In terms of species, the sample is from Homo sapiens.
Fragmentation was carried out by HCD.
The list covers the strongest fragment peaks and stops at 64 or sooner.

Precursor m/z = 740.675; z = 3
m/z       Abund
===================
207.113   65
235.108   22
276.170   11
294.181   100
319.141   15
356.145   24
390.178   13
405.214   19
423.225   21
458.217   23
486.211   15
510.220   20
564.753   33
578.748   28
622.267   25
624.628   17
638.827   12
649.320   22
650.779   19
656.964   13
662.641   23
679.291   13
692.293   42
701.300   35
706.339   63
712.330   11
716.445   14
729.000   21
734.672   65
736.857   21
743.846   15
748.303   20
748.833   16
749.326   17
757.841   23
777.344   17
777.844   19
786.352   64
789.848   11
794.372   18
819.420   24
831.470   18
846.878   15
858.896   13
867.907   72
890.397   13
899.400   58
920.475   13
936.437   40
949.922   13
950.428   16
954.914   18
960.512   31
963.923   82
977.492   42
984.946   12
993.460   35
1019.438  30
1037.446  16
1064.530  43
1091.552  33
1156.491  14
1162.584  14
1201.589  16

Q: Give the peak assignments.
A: y2+ +FK at 294.181, y3+ +E at 423.225, y5+ +PE at 649.320, y6+ +G at 706.339, y7+ +L at 819.420, y8+ +T at 920.475, y9+ +G at 977.492, y10+ +S at 1064.530, y11+ +H at 1201.589, y13++ +RD at 736.857, y14++ +D at 794.372, y15++ +F at 867.907, y16++ +H at 936.437, y16+++ at 624.628, y17++ +N at 993.460, y17+++ at 662.641, b2+ +SF at 235.108, b4+ +NH at 486.211, b6+ +FD at 748.303, b8+ +RD at 1019.438, b8++ at 510.220, b9+ +H at 1156.491, b9++ at 578.748, b10++ +S at 622.267, b11++ +G at 650.779, b12++ +T at 701.300, b13++ +L at 757.841, b14++ +G at 786.352, b16++ +PE at 899.400, b17++ +E at 963.923, b18++ +F at 1037.446, y2-H2O+ at 276.170, y3-H2O+ at 405.214, y15-H2O++ at 858.896, y17-NH3++ at 984.946, b12-H2O++ at 692.293, b13-H2O++ at 748.833, b13-NH3++ at 749.326, b14-H2O++ at 777.344, b14-NH3++ at 777.844, b16-H2O++ at 890.397, b17-H2O++ at 954.914, a2+ at 207.113, a4+ at 458.217, precursor-H2O+++ at 734.672, internal-PEE at 356.145

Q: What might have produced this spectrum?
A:
- SFNHFDRDHSGTLGPEEFK (confidence 99%)
Likely co-fragmented peptide: GFNAMEDAQTLRK/2 at m/z 740.86, with b3+ at 319.141, b4+ at 390.178, y6+ at 716.445, y7+ at 831.470, y8+ at 960.512, y9+ at 1091.552, y10+ at 1162.584